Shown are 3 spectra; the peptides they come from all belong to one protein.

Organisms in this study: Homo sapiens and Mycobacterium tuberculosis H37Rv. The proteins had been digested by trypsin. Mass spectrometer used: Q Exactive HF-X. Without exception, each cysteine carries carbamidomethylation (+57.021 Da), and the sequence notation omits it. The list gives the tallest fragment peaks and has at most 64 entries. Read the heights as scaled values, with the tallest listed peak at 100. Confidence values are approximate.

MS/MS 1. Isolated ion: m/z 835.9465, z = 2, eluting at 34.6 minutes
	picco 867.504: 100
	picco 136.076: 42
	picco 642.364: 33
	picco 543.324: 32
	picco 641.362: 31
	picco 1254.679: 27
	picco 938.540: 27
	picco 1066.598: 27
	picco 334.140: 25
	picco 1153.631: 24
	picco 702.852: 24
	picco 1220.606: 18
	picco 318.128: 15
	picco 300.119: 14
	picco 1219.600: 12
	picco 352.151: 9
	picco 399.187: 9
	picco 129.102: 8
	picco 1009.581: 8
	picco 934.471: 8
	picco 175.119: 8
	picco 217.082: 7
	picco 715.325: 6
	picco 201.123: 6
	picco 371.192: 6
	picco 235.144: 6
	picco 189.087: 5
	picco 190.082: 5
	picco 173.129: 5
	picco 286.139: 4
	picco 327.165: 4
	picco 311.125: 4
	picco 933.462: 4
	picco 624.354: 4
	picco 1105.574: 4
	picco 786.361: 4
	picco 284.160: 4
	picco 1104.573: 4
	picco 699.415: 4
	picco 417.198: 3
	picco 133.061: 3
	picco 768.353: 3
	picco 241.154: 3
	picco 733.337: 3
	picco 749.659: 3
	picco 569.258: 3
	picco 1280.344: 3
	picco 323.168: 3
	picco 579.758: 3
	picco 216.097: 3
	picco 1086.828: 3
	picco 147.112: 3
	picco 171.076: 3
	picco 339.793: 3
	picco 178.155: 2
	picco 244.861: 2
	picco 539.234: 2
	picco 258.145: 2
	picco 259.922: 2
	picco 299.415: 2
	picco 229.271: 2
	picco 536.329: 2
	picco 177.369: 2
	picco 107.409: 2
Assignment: TDTVTSGAAPAGVPGTLR
P(correct): 0.90
Peak assignments:
	picco 867.504: 100 y9
	picco 136.076: 42 ?
	picco 642.364: 33 ?
	picco 543.324: 32 y5
	picco 641.362: 31 ?
	picco 1254.679: 27 y14
	picco 938.540: 27 y10
	picco 1066.598: 27 y12
	picco 334.140: 25 ?
	picco 1153.631: 24 y13
	picco 702.852: 24 ?
	picco 1220.606: 18 ?
	picco 318.128: 15 b3
	picco 300.119: 14 b3-H2O
	picco 1219.600: 12 ?
	picco 352.151: 9 ?
	picco 399.187: 9 b4-H2O
	picco 129.102: 8 ?
	picco 1009.581: 8 y11
	picco 934.471: 8 ?
	picco 175.119: 8 y1
	picco 217.082: 7 b2
	picco 715.325: 6 b8-H2O
	picco 201.123: 6 internal TV
	picco 371.192: 6 ?
	picco 235.144: 6 ?
	picco 189.087: 5 a2
	picco 190.082: 5 ?
	picco 173.129: 5 internal TV-CO
	picco 286.139: 4 ?
	picco 327.165: 4 ?
	picco 311.125: 4 ?
	picco 933.462: 4 ?
	picco 624.354: 4 ?
	picco 1105.574: 4 ?
	picco 786.361: 4 b9-H2O
	picco 284.160: 4 ?
	picco 1104.573: 4 ?
	picco 699.415: 4 y7
	picco 417.198: 3 b4
	picco 133.061: 3 ?
	picco 768.353: 3 ?
	picco 241.154: 3 ?
	picco 733.337: 3 b8
	picco 749.659: 3 ?
	picco 569.258: 3 ?
	picco 1280.344: 3 ?
	picco 323.168: 3 ?
	picco 579.758: 3 ?
	picco 216.097: 3 internal SGA
	picco 1086.828: 3 ?
	picco 147.112: 3 ?
	picco 171.076: 3 ?
	picco 339.793: 3 ?
	picco 178.155: 2 ?
	picco 244.861: 2 ?
	picco 539.234: 2 ?
	picco 258.145: 2 ?
	picco 259.922: 2 ?
	picco 299.415: 2 ?
	picco 229.271: 2 ?
	picco 536.329: 2 ?
	picco 177.369: 2 ?
	picco 107.409: 2 ?

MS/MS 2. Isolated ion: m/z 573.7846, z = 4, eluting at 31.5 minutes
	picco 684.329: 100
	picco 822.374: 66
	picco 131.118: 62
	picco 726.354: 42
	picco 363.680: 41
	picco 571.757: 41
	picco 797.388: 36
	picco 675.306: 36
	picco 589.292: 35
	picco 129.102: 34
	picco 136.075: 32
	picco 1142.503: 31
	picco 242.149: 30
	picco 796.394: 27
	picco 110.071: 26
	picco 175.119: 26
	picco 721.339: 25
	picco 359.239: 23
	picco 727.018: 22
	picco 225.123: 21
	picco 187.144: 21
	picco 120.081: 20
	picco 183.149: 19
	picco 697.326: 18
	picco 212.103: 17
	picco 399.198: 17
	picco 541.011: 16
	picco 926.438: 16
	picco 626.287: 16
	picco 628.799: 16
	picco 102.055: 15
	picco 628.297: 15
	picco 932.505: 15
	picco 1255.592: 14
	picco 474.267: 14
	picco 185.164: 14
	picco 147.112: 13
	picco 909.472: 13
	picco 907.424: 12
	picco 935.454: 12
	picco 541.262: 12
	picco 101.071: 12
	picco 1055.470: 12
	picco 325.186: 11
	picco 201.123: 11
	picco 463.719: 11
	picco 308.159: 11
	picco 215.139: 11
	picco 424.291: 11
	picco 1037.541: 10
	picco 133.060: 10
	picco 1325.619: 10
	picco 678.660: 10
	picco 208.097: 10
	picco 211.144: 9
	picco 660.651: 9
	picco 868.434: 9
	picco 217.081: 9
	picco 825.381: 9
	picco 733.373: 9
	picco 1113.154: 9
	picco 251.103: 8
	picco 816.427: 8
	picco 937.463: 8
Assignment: LQAERPGDAVLSEEAHDDLAR
P(correct): 0.99
Peak assignments:
	picco 684.329: 100 y19^3
	picco 822.374: 66 ?
	picco 131.118: 62 ?
	picco 726.354: 42 y6
	picco 363.680: 41 y6^2
	picco 571.757: 41 y10^2
	picco 797.388: 36 y7
	picco 675.306: 36 ?
	picco 589.292: 35 y5
	picco 129.102: 34 ?
	picco 136.075: 32 ?
	picco 1142.503: 31 y10
	picco 242.149: 30 b2
	picco 796.394: 27 ?
	picco 110.071: 26 imm H
	picco 175.119: 26 y1
	picco 721.339: 25 ?
	picco 359.239: 23 y3
	picco 727.018: 22 y20^3
	picco 225.123: 21 b2-NH3
	picco 187.144: 21 ?
	picco 120.081: 20 ?
	picco 183.149: 19 ?
	picco 697.326: 18 ?
	picco 212.103: 17 ?
	picco 399.198: 17 y7^2
	picco 541.011: 16 ?
	picco 926.438: 16 y8
	picco 626.287: 16 ?
	picco 628.799: 16 y11^2 iso1
	picco 102.055: 15 imm E
	picco 628.297: 15 y11^2
	picco 932.505: 15 ?
	picco 1255.592: 14 y11
	picco 474.267: 14 y4
	picco 185.164: 14 ?
	picco 147.112: 13 ?
	picco 909.472: 13 ?
	picco 907.424: 12 ?
	picco 935.454: 12 ?
	picco 541.262: 12 ?
	picco 101.071: 12 imm Q
	picco 1055.470: 12 y9
	picco 325.186: 11 ?
	picco 201.123: 11 internal LS
	picco 463.719: 11 y8^2
	picco 308.159: 11 ?
	picco 215.139: 11 ?
	picco 424.291: 11 ?
	picco 1037.541: 10 b10
	picco 133.060: 10 ?
	picco 1325.619: 10 ?
	picco 678.660: 10 ?
	picco 208.097: 10 ?
	picco 211.144: 9 ?
	picco 660.651: 9 y18^3
	picco 868.434: 9 ?
	picco 217.081: 9 internal SE
	picco 825.381: 9 ?
	picco 733.373: 9 ?
	picco 1113.154: 9 ?
	picco 251.103: 8 ?
	picco 816.427: 8 ?
	picco 937.463: 8 ?

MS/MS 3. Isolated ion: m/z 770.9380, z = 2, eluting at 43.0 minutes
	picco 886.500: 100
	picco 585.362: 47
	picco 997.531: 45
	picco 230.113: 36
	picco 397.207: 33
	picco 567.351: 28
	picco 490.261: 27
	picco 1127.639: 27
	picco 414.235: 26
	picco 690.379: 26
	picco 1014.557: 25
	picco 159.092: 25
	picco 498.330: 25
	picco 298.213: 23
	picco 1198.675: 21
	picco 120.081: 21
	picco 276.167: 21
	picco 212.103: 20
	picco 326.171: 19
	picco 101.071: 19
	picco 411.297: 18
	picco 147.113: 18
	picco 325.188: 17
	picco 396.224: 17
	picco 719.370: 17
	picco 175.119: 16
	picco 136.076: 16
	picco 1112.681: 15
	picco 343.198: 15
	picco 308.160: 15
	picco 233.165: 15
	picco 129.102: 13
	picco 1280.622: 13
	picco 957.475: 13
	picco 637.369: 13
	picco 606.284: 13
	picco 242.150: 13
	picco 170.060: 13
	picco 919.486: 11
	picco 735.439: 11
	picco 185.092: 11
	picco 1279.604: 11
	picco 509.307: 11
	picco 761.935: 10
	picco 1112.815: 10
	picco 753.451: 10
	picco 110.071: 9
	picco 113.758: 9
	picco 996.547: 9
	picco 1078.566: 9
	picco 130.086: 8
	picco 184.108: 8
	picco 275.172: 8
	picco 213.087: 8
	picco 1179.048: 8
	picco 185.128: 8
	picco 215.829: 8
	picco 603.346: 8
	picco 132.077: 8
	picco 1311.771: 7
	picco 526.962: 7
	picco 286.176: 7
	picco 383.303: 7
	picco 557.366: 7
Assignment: QTLAIQPVSIGSAGAK
P(correct): 0.99
Peak assignments:
	picco 886.500: 100 y10
	picco 585.362: 47 ?
	picco 997.531: 45 y11-NH3
	picco 230.113: 36 b2
	picco 397.207: 33 b4-NH3
	picco 567.351: 28 ?
	picco 490.261: 27 y6
	picco 1127.639: 27 y12
	picco 414.235: 26 b4
	picco 690.379: 26 y8
	picco 1014.557: 25 y11
	picco 159.092: 25 ?
	picco 498.330: 25 ?
	picco 298.213: 23 internal LAI
	picco 1198.675: 21 y13
	picco 120.081: 21 ?
	picco 276.167: 21 ?
	picco 212.103: 20 b2-H2O
	picco 326.171: 19 b3-NH3
	picco 101.071: 19 a1
	picco 411.297: 18 ?
	picco 147.113: 18 y1
	picco 325.188: 17 b3-H2O
	picco 396.224: 17 b4-H2O
	picco 719.370: 17 ?
	picco 175.119: 16 ?
	picco 136.076: 16 ?
	picco 1112.681: 15 ?
	picco 343.198: 15 b3
	picco 308.160: 15 ?
	picco 233.165: 15 ?
	picco 129.102: 13 y1-H2O
	picco 1280.622: 13 ?
	picco 957.475: 13 ?
	picco 637.369: 13 b6-H2O
	picco 606.284: 13 ?
	picco 242.150: 13 internal IQ
	picco 170.060: 13 ?
	picco 919.486: 11 ?
	picco 735.439: 11 ?
	picco 185.092: 11 ?
	picco 1279.604: 11 ?
	picco 509.307: 11 b5-H2O
	picco 761.935: 10 parent-H2O^2
	picco 1112.815: 10 ?
	picco 753.451: 10 ?
	picco 110.071: 9 ?
	picco 113.758: 9 ?
	picco 996.547: 9 y11-H2O
	picco 1078.566: 9 ?
	picco 130.086: 8 y1-NH3
	picco 184.108: 8 ?
	picco 275.172: 8 y3
	picco 213.087: 8 b2-NH3
	picco 1179.048: 8 ?
	picco 185.128: 8 internal LA
	picco 215.829: 8 ?
	picco 603.346: 8 y7
	picco 132.077: 8 ?
	picco 1311.771: 7 y14
	picco 526.962: 7 ?
	picco 286.176: 7 internal TLA
	picco 383.303: 7 ?
	picco 557.366: 7 ?

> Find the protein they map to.
3'-phosphoadenosine 5'-phosphate phosphatase (cysQ, P9WKJ1, Mycobacterium tuberculosis).

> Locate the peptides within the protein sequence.
LQAERPGDAVLSEEAHDDLAR (61-81), TDTVTSGAAPAGVPGTLR (141-158), QTLAIQPVSIGSAGAK (175-190).

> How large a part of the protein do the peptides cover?
In residues: 55 of 267, or 21%.